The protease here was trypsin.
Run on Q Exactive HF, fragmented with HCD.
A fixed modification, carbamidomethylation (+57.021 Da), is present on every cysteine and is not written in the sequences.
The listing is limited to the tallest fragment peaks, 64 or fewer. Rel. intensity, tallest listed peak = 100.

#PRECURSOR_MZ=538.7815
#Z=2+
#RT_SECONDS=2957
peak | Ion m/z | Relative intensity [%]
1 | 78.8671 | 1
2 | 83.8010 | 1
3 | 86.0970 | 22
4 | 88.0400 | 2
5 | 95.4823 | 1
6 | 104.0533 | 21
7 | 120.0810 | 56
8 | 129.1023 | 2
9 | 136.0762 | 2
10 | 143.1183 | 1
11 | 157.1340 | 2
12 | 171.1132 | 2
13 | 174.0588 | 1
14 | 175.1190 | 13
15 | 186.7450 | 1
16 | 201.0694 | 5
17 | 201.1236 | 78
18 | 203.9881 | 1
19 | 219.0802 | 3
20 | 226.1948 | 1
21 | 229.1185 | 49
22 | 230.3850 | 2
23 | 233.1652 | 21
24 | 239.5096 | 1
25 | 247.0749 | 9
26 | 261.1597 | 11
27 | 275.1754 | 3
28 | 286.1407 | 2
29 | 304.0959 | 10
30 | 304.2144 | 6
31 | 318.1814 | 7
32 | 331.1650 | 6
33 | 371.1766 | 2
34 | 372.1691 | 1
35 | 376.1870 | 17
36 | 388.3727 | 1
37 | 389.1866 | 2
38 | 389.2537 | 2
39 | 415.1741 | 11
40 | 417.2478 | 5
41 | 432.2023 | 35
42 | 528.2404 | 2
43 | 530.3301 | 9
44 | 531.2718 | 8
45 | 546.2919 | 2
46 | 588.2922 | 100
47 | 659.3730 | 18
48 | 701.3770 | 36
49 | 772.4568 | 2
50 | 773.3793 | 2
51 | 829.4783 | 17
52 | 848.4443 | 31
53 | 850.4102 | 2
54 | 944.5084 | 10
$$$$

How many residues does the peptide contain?
9 amino acid residues.

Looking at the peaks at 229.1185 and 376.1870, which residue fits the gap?
The interval measures 147.0685 and matches phenylalanine (F), residue mass 147.0684.

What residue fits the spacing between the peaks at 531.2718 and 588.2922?
Between the peaks lies a gap of 57.0204, matching glycine (G), for which the residue mass is 57.0215.

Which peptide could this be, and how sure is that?
DIFLGVPCR, high

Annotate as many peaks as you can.
86.0970 imm L/I
88.0400 a1+
120.0810 imm F
143.1183 LG-CO internal
171.1132 LG internal
175.1190 y1+
201.1236 a2+
229.1185 b2+
233.1652 IF-CO internal
261.1597 IF internal
318.1814 FLG internal
376.1870 b3+
415.1741 y3-NH3+
417.2478 FLGV internal
432.2023 y3+
531.2718 y4+
546.2919 b5+
588.2922 y5+
701.3770 y6+
848.4443 y7+
944.5084 y8-NH3+